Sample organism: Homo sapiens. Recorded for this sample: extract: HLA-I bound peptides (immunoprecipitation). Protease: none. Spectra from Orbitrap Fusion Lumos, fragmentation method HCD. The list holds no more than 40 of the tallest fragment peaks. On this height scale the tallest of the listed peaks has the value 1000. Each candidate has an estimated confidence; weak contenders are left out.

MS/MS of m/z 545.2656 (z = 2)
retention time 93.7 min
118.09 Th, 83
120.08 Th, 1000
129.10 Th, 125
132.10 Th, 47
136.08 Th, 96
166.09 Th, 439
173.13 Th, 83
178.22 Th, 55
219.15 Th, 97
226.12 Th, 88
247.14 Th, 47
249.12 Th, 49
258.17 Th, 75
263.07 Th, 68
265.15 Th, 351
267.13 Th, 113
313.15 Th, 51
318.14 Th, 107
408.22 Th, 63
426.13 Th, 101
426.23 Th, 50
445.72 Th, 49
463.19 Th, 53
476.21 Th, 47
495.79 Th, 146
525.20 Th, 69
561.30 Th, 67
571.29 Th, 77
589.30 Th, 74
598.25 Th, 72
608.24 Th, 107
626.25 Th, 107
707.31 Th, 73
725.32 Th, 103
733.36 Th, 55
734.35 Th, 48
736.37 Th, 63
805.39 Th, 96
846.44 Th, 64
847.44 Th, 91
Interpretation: YPQSIFSTF (confidence 0.99)
Modifications: none
Formula: C53H72N10O15
Monoisotopic mass: 1088.5179 Da
Explained intensity: 50%
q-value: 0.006
Measured neutral mass: 1088.517 Da
Order taken from the database: Y1-S4
Fragment assignments: 166.09 is y1; 267.13 is y2; 476.21 is b4; 589.30 is b5; 736.37 is b6; 249.12 is y2-H2O; 571.29 is b5-H2O; 805.39 is b7-H2O; 561.30 is a5; 226.12 is internal-PQ; 313.15 is internal-PQS; 426.23 is internal-PQSI; 120.08 is immonium F; 136.08 is immonium Y